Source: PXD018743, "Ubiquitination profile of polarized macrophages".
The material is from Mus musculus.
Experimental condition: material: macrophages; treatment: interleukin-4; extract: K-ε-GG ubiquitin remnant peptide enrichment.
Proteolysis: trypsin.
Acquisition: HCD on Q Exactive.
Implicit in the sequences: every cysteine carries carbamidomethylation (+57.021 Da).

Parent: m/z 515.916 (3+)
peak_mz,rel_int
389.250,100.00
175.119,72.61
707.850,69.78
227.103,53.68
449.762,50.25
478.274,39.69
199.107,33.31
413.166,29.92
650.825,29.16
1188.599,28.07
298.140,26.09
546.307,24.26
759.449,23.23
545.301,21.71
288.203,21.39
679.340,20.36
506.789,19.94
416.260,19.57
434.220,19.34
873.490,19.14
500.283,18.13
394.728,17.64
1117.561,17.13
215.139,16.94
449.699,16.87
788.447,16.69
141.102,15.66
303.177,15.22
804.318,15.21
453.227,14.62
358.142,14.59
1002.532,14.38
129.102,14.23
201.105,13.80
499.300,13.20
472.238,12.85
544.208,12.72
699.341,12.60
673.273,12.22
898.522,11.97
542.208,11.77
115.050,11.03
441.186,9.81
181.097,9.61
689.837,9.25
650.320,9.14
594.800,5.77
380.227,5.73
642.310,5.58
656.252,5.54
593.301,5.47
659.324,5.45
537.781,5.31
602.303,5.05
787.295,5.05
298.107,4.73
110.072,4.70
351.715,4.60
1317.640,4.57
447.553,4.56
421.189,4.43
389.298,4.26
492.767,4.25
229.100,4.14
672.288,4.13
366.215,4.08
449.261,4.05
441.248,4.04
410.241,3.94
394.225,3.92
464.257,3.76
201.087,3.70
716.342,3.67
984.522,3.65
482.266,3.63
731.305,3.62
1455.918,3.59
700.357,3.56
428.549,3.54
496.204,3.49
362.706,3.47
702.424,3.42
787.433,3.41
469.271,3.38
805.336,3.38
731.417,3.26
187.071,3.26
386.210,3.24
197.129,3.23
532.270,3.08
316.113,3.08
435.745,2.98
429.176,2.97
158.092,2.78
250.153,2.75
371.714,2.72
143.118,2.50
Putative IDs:
- MPEADENK(+114.04)QTIR - 0.99
Calculated mass: 1544.7253 Da
Explained intensity: 47%
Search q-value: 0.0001
Source protein: G1/S-specific cyclin-D1 (Ccnd1, P25322)
Protein positions: 168-179
Organism: Mus musculus
Observed mass: 1544.726 Da
Residues whose order the peaks leave open: K8-Q9
Identified fragments: 158.09 y1-NH3, 175.12 y1, 201.11 a2, 229.10 b2, 250.15 y4-H2O++, 288.20 y2, 298.14 PEA internal, 316.11 EAD internal, 358.14 b3, 371.71 y5-NH3++, 380.23 y5++, 389.25 y3, 413.17 PEAD internal, 429.18 b4, 472.24 y11+++, 492.77 y7-H2O++, 499.30 y4-H2O, 500.28 y4-NH3, 542.21 PEADE internal, 544.21 b5, 594.80 y9++, 650.32 y10-H2O++, 656.25 PEADEN internal, 659.32 y10++, 699.34 y11-NH3++, 707.85 y11++, 759.45 y5, 787.30 b7, 873.49 y6, 984.52 y7-H2O, 1002.53 y7, 1117.56 y8, 1188.60 y9, 1317.64 y10